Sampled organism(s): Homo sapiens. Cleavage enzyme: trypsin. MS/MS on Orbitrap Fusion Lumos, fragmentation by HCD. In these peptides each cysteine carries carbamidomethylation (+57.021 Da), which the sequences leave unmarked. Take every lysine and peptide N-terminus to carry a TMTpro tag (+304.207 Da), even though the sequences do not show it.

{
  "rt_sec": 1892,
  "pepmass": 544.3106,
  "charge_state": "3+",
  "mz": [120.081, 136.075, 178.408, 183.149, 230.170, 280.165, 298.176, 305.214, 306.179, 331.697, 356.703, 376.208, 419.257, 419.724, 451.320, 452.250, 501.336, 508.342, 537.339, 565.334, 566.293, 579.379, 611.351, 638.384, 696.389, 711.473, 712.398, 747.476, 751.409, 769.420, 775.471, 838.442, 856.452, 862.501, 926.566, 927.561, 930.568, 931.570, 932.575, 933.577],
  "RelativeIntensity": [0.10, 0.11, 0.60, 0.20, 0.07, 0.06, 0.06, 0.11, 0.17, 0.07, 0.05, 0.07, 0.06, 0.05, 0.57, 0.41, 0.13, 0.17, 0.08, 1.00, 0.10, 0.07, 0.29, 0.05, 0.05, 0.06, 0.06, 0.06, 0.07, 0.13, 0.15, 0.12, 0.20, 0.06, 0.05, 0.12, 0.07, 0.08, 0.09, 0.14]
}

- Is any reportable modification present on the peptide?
  Yes. Mods: oxidation on M1.

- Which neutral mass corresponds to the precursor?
  First m/z − 1.00728, then × 3: 1629.910 Da.

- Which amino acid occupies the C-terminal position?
  K, that is, lysine.

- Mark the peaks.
  y1 +K: 451.320
y2 +C: 611.351
y2^2+: 306.179
y3 +T: 712.398
y3^2+: 356.703
y4 +G: 769.420
y5 +S: 856.452
b1 +M[+15.9949]: 452.250
b2 +L: 565.334
b4 +PI: 775.471
b5 +S: 862.501
y4-18: 751.409
y4-18^2+: 376.208
y5-18: 838.442
y5-18^2+: 419.724
b2-64: 501.336
b4-64: 711.473
a2: 537.339
a4: 747.476
int. PIS-18: 280.165
int. PIS: 298.176
tag ion: 305.214

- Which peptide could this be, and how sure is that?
  1) M[+15.9949]LPISGTCK (99%)